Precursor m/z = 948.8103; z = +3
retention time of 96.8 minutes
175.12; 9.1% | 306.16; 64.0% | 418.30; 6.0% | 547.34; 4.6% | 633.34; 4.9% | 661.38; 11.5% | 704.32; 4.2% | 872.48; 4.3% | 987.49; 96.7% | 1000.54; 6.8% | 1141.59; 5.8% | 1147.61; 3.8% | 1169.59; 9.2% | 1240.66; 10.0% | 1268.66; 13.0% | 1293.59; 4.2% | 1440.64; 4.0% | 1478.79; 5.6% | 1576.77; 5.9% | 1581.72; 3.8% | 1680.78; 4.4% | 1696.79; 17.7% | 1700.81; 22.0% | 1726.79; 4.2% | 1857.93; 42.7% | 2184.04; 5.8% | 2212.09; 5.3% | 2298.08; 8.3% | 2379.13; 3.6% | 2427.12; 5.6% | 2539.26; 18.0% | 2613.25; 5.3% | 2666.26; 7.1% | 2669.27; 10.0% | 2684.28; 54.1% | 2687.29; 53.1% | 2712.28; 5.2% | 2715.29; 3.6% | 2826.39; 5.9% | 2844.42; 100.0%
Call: not identified

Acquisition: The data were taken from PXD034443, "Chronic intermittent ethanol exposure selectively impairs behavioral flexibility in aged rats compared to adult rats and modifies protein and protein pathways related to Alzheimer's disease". The origin of the sample is Rattus norvegicus. Recorded for this sample: material: hippocampus; time: aged (70 weeks old at start); tmt mix: ethanol gavage and water gavage rats; fraction: 22. The digesting enzyme was trypsin. Recorded on Q Exactive HF.